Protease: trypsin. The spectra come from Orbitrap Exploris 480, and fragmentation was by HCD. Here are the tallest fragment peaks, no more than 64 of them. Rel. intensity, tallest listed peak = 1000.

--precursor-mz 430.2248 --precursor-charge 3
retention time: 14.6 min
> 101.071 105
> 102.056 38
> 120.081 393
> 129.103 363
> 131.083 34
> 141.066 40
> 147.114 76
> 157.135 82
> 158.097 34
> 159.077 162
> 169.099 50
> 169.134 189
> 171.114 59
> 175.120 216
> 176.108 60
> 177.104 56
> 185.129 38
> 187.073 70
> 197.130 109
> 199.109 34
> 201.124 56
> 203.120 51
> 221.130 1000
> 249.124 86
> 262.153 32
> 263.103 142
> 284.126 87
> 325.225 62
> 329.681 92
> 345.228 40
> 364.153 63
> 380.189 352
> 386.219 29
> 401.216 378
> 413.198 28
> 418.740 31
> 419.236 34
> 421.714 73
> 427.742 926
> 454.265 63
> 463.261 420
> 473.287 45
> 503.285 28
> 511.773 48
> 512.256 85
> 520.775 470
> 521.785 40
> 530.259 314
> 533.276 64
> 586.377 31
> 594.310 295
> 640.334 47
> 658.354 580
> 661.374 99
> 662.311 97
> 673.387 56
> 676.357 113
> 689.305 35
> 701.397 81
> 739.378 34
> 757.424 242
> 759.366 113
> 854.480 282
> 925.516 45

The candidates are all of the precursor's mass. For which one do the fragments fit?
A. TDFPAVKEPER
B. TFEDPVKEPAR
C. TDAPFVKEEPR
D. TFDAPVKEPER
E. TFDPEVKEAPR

D

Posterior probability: 99%
Fragment assignments: 175.120: y1 | 401.216: y3 | 530.259: y4 | 658.354: y5 | 329.681: y5(2+) | 757.424: y6 | 854.480: y7 | 427.742: y7(2+) | 925.516: y8 | 463.261: y8(2+) | 520.775: y9(2+) | 594.310: y10(2+) | 249.124: b2 | 364.153: b3 | 418.740: y7-H2O(2+) | 511.773: y9-H2O(2+) | 221.130: a2 | 159.077: internal DA-CO | 169.099: internal AP | 169.134: internal PV-CO | 187.073: internal DA | 197.130: internal PV | 263.103: internal FD | 284.126: internal DAP | 325.225: internal PVK | 454.265: internal PVKE | 102.056: immonium E | 120.081: immonium F